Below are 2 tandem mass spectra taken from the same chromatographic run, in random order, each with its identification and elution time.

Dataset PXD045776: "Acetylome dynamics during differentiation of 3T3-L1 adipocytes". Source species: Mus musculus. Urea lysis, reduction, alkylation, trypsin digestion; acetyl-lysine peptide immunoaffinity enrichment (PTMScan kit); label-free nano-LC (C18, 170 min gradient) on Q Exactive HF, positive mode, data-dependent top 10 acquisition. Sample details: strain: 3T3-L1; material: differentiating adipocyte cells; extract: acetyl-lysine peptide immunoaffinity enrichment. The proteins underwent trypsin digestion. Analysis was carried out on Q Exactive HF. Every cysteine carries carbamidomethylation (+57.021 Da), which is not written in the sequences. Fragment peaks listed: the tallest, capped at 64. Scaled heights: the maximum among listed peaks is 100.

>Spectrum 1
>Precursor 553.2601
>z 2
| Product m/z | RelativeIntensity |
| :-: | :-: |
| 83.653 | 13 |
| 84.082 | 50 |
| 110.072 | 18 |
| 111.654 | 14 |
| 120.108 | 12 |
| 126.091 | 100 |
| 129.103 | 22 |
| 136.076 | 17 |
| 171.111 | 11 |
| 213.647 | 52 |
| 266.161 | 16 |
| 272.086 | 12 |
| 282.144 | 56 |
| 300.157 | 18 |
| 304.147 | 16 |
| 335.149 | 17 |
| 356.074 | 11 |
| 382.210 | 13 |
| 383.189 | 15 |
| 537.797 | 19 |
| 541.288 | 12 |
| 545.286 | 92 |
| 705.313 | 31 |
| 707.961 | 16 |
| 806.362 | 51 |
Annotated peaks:
* 335.149 = y2
* 545.286 = y4
* 705.313 = y5
* 806.362 = y6
* 300.157 = b2
* 282.144 = b2-H2O
* 383.189 = b3-H2O
* 126.091 = K(ac)-NH3 immonium
Top candidate: EK[+42.0106]TCPLCR
ID confidence: probable, 95%
RT (min): 26.9

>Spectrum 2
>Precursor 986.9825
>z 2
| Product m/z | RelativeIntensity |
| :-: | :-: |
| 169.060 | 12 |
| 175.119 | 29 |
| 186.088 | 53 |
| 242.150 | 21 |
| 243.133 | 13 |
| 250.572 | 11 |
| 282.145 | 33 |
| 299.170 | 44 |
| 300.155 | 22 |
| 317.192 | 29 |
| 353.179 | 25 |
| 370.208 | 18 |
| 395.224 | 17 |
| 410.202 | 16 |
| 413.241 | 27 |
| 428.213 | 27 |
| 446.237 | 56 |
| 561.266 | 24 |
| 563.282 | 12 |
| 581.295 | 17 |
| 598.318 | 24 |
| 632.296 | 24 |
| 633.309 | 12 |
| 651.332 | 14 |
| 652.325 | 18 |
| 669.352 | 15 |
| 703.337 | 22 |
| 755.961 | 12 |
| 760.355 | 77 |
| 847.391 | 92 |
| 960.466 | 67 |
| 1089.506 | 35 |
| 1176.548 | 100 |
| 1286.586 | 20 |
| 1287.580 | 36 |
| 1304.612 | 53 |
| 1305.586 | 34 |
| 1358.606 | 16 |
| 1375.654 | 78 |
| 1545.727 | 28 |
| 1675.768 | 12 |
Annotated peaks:
* 175.119 = y1
* 317.192 = y3
* 446.237 = y4
* 561.266 = y5
* 632.296 = y6
* 703.337 = y7
* 760.355 = y8
* 847.391 = y9
* 960.466 = y10
* 1089.506 = y11
* 1176.548 = y12
* 1304.612 = y13
* 1375.654 = y14
* 1545.727 = y15
* 186.088 = b2
* 299.170 = b3
* 428.213 = b4
* 598.318 = b5
* 669.352 = b6
* 1286.586 = y13-H2O
* 1287.580 = y13-NH3
* 1358.606 = y14-NH3
* 169.060 = b2-NH3
* 282.145 = b3-NH3
* 410.202 = b4-H2O
* 581.295 = b5-NH3
* 652.325 = b6-NH3
* 242.150 = internal K[+42.0106]A
* 243.133 = internal LE
* 300.155 = internal EK[+42.0106]
* 370.208 = internal K[+42.0106]AQ
* 413.241 = internal LEK[+42.0106]
Top candidate: ANLEK[+42.0106]AQSELSGAADEAAR
ID confidence: secure, 99%
RT (min): 63.6